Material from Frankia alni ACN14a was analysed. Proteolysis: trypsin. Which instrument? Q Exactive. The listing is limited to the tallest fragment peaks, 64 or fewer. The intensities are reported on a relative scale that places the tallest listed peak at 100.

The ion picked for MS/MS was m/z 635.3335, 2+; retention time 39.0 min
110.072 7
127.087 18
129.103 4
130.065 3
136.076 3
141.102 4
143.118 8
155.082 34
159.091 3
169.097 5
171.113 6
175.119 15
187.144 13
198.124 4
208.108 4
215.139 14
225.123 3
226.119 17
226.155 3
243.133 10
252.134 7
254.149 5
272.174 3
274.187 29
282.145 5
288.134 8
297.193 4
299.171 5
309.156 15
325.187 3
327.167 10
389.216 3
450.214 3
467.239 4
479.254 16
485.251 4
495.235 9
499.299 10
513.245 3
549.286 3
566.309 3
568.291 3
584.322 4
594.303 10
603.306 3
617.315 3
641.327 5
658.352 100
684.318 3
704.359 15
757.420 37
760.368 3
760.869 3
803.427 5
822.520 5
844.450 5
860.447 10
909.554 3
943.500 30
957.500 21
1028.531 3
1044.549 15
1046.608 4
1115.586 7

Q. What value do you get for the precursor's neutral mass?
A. 1268.652 Da, calculated as (m/z − 1.00728) × 2.

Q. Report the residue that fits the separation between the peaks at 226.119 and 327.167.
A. The distance between the peaks is 101.048, which fits the residue mass of threonine (T), 101.048.

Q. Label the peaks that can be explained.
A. 175.12 y1 +R | 274.19 y2 +V | 658.35 y6 | 757.42 y7 +V | 943.50 y8 +W | 1044.55 y9 +T | 1115.59 y10 +A | 155.08 b2 +GP | 226.12 b3 +A | 327.17 b4 +T | 513.25 b5 +W | 641.33 y6-NH3 | 549.29 y10-H2O++ | 208.11 b3-H2O | 309.16 b4-H2O | 495.24 b5-H2O | 594.30 b6-H2O | 127.09 a2 | 198.12 a3 | 299.17 a4 | 485.25 a5 | 141.10 internal PA-CO | 169.10 internal PA | 288.13 internal TW | 159.09 imm W

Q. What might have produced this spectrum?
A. GPATWVPASEVR
Est. probability: 0.99

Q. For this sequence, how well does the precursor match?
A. Since the calculated m/z is 635.3329, the error works out to +0.9 ppm.

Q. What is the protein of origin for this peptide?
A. MrfA-like Zn-binding domain-containing protein (FRAAL0263, Q0RU05), residues 425 to 436.

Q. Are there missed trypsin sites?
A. Count: 0.

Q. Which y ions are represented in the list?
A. y1, y2, y6, y7, y8, y9 and y10.